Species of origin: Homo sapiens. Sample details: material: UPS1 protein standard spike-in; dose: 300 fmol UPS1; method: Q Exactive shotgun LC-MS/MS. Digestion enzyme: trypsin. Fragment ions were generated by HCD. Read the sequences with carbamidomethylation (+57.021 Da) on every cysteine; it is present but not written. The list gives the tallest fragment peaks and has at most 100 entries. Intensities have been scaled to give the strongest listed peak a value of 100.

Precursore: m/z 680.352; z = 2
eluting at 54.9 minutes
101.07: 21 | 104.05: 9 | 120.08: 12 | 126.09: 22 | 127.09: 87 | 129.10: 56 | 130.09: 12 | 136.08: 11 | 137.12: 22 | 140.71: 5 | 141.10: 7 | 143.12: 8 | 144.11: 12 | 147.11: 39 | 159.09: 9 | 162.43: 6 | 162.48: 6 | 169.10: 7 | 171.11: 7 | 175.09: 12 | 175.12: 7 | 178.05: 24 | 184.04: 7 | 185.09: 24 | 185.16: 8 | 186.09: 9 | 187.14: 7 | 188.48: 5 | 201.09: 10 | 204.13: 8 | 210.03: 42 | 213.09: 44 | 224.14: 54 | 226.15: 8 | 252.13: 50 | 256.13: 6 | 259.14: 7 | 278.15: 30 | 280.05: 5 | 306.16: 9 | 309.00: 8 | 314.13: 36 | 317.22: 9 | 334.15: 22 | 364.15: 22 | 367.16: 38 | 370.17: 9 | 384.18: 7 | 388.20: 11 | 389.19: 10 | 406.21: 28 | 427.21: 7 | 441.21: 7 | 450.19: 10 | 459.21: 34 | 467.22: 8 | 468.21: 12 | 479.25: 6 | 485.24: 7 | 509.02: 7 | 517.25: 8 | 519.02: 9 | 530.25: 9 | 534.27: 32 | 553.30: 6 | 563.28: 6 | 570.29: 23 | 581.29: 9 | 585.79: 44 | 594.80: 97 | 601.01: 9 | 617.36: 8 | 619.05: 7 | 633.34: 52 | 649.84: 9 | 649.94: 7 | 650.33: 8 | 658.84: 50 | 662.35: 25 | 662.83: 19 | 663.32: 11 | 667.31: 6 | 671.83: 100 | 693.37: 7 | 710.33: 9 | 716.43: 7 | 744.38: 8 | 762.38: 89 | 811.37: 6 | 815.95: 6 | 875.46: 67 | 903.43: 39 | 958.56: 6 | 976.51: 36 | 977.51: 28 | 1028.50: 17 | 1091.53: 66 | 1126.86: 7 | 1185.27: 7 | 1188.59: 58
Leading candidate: [Carbamyl]-KPDTIEVQQMK [almost certain, 99%]
Mods: carbamylation on the N-terminus | Elemental formula: C57H98N16O20S | Order not fixed by the main ion series: none
Annotation: 147.11: y1; 278.15: y2; 406.21: y3; 534.27: y4; 633.34: y5; 762.38: y6; 875.46: y7; 976.51: y8; 1091.53: y9; 1188.59: y10; 594.80: y10++; 384.18: b3; 485.24: b4; 129.10: y1-H2O; 130.09: y1-NH3; 388.20: y3-H2O; 389.19: y3-NH3; 585.79: y10-H2O++; 252.13: b2-NH3; 367.16: b3-NH3; 467.22: b4-H2O; 468.21: b4-NH3; 581.29: b5-NH3; 710.33: b6-NH3; 144.11: a1; 671.83: precursor-NH3++; 185.09: int PD-CO; 213.09: int PD; 314.13: int PDT; 101.07: immonium Q; 104.05: immonium M